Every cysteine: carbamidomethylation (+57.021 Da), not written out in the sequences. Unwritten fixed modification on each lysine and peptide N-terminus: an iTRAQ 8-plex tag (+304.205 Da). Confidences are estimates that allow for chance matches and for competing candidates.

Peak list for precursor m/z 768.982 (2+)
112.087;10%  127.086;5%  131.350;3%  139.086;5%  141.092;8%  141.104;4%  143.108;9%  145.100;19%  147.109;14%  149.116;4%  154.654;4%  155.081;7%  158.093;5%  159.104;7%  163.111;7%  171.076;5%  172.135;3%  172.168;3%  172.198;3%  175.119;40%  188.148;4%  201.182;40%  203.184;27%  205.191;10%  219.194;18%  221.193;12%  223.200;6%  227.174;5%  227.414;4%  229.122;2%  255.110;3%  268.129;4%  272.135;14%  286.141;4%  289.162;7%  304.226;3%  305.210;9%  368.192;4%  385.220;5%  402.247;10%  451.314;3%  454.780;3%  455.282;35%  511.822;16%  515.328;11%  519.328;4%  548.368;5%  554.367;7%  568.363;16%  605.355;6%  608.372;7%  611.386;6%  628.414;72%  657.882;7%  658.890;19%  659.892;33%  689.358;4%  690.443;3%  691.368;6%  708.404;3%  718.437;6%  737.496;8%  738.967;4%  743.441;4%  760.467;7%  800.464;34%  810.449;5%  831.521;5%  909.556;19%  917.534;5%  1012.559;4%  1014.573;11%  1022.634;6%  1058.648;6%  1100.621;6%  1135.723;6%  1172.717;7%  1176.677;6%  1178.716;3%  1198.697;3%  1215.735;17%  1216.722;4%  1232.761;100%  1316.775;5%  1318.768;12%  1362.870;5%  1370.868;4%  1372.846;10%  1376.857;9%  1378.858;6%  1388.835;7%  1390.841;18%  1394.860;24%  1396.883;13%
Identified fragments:
112.087	immonium R-17
158.093	y1-17
175.119	y1
272.135	y2-17
286.141	int GDL
289.162	y2
385.220	y3-17
402.247	y3
511.822	b4^2
515.328	y4
568.363	b5^2
611.386	y5-17
628.414	y5
743.441	y6
760.467	precursor-17^2
800.464	y7
909.556	b3
1022.634	b4
1135.723	b5
1362.870	b7
Proposed peptide: KGDLLLNR
Probability: 0.99
Modified residues: only the fixed ones
Calculated mass: 1535.9609 Da
Backbone bonds with an ion: 7 of 7
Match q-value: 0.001
From protein: 26S proteasome non-ATPase regulatory subunit 6 (PSMD6, A0A8C2XSX9)
Location: 467-474
Species: Capra hircus
Measured neutral mass: 1535.949 Da
Order taken from the database: none

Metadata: Material from Capra hircus was analysed. Sample conditions: strain: Anhui white goat; material: ovary; itraq mix: prepubertal and pubertal ovaries. Proteolysis was carried out with trypsin. Spectrometer: Q Exactive HF.